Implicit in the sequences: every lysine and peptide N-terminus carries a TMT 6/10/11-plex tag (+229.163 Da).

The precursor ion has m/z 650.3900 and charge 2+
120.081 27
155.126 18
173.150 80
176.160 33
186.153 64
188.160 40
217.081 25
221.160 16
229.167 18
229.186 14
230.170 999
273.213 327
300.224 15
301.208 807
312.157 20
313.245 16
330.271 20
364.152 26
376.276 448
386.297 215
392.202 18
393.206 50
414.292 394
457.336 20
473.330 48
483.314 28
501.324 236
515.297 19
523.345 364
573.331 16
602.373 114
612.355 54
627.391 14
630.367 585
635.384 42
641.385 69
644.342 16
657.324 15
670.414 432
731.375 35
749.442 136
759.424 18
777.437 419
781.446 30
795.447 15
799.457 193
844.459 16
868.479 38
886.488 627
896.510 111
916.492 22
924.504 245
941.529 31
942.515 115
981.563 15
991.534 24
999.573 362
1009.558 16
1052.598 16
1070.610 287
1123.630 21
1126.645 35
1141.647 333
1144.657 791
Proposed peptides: {"AISEFFK": "confident"}
Formula: C57[13C]8H100N10[15N]2O15 | Precursor error: +1.1 ppm | Bond coverage: 6 of 6 | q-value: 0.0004 | Source protein: Filamin B (FLNB, A0A8C0PEU4) | Species: Canis lupus | Measured neutral mass: 1298.765 Da | Order not fixed by the main ion series: none
Peak labels: Imm-F = 120.081, internal SE = 217.081, intact tag = 230.170, a(1) = 273.213, b(1) = 301.208, internal SEF = 364.152, y(1) = 376.276, a(2) = 386.297, b(2) = 414.292, a(3) = 473.330, b(3)-H2O = 483.314, b(3) = 501.324, y(2) = 523.345, a(4) = 602.373, b(4)-H2O = 612.355, b(4) = 630.367, prec-H2O++ = 641.385, y(3) = 670.414, a(5) = 749.442, b(5)-H2O = 759.424, b(5) = 777.437, y(4)-H2O = 781.446, y(4) = 799.457, y(5)-H2O = 868.479, y(5) = 886.488, a(6) = 896.510, b(6) = 924.504, y(6)-H2O = 981.563, y(6) = 999.573

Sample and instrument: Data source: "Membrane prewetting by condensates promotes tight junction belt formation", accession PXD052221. Sample source (organism): Canis lupus familiaris. Sample conditions: strain: MDCK-II. Protein digestion was performed with trypsin. Instrument: Orbitrap Fusion Lumos.